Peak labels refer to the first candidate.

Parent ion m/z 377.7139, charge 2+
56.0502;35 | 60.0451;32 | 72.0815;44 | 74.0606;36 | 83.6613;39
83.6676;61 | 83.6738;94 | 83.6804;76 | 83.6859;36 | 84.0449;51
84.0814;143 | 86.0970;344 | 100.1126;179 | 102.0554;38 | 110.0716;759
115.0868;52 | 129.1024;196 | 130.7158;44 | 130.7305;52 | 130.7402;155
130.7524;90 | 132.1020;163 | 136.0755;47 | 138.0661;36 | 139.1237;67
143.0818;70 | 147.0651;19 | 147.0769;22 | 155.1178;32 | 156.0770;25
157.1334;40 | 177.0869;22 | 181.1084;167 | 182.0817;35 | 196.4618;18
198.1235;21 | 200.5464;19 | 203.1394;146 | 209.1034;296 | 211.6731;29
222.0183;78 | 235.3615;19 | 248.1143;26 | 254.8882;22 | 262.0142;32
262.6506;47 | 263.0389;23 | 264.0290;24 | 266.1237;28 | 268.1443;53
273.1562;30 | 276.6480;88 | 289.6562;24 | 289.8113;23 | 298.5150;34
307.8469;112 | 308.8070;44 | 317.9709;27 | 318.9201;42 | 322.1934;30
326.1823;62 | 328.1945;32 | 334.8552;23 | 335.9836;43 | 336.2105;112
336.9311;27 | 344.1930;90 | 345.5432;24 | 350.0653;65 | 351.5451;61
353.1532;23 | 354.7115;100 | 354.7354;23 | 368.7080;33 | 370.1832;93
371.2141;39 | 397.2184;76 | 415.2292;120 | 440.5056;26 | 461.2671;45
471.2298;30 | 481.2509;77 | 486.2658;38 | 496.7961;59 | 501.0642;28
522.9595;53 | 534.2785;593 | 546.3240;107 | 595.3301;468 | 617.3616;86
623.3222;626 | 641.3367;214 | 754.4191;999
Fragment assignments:
y1 +L	132.1020
y2 +A	203.1394
y6	546.3240
y7 +A	617.3616
b2 +HA	209.1034
b3 +G	266.1237
b4 +S	353.1532
b5 +K	481.2509
b6++ +A	276.6480
b7 +A	623.3222
b3-H2O	248.1143
b6-H2O	534.2785
a2	181.1084
a7	595.3301
prec-H2O++	368.7080
prec	754.4191
int(GSK)	273.1562
int(AGSK)	344.1930
immonium S	60.0451
immonium K-NH3	84.0814
immonium L/I	86.0970
immonium H	110.0716
Ranked matches:
1. HAGSKAAL | confident
Theoretical neutral mass: 753.4133 Da
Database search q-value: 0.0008
Protein match: PDZ and LIM domain protein 4 (PDLIM4, P50479)
Location: 33-40
Protein's organism: Homo sapiens
Residues whose order the peaks leave open: none

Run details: organism=Homo sapiens. Recorded for this sample: material: lung tumor tissue; clinical group: non-small cell lung carcinoma; extract: MHC class I immunoprecipitation (W6/32), eluted peptides. The peptides under study were measured in the absence of a protease digestion step. The spectra were recorded on orbitrap.